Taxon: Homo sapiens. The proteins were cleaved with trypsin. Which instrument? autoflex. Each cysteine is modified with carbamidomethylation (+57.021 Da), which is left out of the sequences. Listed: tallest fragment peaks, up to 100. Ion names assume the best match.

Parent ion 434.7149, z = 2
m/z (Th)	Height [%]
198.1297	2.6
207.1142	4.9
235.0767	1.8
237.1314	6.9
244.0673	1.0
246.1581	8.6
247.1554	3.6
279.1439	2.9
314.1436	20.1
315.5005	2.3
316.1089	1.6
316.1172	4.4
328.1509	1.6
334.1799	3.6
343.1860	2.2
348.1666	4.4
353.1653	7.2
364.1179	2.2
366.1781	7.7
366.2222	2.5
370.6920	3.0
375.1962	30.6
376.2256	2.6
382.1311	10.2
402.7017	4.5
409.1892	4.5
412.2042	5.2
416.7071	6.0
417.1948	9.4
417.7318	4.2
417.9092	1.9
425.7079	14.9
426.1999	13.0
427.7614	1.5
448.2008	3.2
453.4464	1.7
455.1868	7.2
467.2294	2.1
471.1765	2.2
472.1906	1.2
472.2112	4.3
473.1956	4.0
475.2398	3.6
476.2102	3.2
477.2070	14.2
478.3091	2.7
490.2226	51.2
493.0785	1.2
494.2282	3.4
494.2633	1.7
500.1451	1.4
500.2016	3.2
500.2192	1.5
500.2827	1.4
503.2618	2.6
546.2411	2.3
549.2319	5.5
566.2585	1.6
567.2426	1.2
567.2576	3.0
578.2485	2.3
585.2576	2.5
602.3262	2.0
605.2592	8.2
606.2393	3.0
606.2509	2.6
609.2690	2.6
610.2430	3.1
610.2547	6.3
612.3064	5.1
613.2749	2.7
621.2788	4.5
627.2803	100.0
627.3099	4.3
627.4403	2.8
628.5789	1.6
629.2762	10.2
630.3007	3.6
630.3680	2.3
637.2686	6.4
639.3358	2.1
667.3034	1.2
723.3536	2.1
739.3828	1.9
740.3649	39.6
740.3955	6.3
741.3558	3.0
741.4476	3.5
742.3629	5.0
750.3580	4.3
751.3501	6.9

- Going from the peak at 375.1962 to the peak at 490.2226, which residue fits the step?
  The residue matching the gap of 115.0264 is aspartate (D), residue mass 115.0269.

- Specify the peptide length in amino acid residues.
  7 amino acid residues.

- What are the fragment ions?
  375.1962 = y3; 490.2226 = y4; 627.2803 = y5; 314.1436 = y5++; 740.3649 = y6; 494.2282 = b4; 472.2112 = y4-H2O; 473.1956 = y4-NH3; 609.2690 = y5-H2O; 610.2547 = y5-NH3; 477.2070 = b4-NH3; 605.2592 = b5-H2O; 606.2509 = b5-NH3; 425.7079 = parent-H2O++; 426.1999 = parent-NH3++; 382.1311 = int. HDE

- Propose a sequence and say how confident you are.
  QLHDEAR
Chance of being right: 0.99

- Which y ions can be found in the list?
  y3, y4, y5 and y6.

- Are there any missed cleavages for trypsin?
  None.

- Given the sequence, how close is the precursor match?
  The theoretical value, m/z 434.7172, yields a relative error of -5.3 ppm.

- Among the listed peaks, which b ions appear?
  b4.